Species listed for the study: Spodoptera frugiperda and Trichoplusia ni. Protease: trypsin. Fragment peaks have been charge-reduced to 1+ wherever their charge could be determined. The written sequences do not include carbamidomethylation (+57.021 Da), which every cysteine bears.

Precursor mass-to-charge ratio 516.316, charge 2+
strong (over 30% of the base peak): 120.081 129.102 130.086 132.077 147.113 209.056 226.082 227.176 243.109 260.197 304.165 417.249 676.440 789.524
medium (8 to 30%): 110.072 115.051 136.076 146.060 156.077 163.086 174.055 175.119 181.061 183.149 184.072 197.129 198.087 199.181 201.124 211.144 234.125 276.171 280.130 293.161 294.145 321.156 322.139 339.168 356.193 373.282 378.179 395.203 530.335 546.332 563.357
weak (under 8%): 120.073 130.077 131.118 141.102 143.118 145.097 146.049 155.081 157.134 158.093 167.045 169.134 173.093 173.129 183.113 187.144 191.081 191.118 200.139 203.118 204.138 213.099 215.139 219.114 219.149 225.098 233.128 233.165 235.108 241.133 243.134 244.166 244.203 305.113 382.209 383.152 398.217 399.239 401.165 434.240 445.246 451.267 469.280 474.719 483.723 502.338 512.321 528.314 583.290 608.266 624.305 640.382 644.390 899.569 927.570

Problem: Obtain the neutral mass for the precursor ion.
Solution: It is 1030.617 Da, since (m/z − 1.00728) × 2 gives that value.

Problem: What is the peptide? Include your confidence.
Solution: NQLLW[+3.9949]LIK
Confidence in the match: 90%

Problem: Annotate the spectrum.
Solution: 129.10 -> y1-H2O, 130.09 -> y1-NH3, 147.11 -> y1, 225.10 -> b2-H2O, 226.08 -> b2-NH3, 243.11 -> b2, 260.20 -> y2, 339.17 -> b3-NH3, 356.19 -> b3, 373.28 -> y3, 417.25 -> int. LLW[+3.9949], 451.27 -> b4-H2O, 469.28 -> b4, 530.34 -> int. LLW[+3.9949]L, 546.33 -> y4-NH3, 563.36 -> y4, 676.44 -> y5, 789.52 -> y6

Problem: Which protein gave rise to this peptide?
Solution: SOSS complex subunit A homolog (LOC118274269, A0A9R0DC80, Spodoptera frugiperda), residues 115 to 122 (other genes whose proteins hold it: 2).

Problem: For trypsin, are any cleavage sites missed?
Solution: Count: 0.

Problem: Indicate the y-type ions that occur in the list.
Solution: y1, y2, y3, y4, y5 and y6.

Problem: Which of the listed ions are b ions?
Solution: b2, b3 and b4.